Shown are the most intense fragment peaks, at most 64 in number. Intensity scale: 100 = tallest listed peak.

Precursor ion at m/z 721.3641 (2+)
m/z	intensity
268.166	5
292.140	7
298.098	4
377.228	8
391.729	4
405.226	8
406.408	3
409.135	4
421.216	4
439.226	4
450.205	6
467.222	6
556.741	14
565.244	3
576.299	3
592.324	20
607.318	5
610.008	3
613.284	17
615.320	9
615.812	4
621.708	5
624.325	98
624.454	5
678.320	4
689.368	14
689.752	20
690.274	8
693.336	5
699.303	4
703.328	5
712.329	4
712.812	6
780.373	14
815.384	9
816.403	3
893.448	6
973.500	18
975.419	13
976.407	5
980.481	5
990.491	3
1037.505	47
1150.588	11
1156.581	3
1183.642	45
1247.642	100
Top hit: GHPIGSLTQM[Oxidation]GTAR
Certainty: 0.90
Competing matches: -
Molecular formula: C59H100N20O20S
Calculated mass: 1440.7143 Da
Precursor error: -0.5 ppm
Intensity explained: 69%
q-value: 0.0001
Source protein: Myo-inositol-1-phosphate synthase (MXAN_0452, Q1DF51)
Residues: 40-53
Protein's organism: Myxococcus xanthus
Residues the ladder does not order: G1-H2, T8-R14
Identified fragments: y7 780.37; y8 893.45; y9 980.48; y10 1037.51; y11 1150.59; y12 1247.64; y12(2+) 624.33; b3 292.14; b4 405.23; y10-64 973.50; y12-64 1183.64; y12-64(2+) 592.32; y12-18(2+) 615.32; y12-17(2+) 615.81; a4 377.23; precursor-64(2+) 689.37; int. PIG 268.17
Probable second peptide in the scan: TDLHC[Carbamidomethyl]HLDGSMR (2+, m/z 721.32): b4 467.22; y5 565.24; y6 678.32; y7 815.38; y8 975.42

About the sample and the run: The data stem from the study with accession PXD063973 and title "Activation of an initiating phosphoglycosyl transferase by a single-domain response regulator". The sample was taken from Myxococcus xanthus DK 1622. Recorded for this sample: strain: DK1622 background; material: cells. The proteins had been digested by trypsin. Fragmentation by HCD; spectra measured on Orbitrap Exploris 480.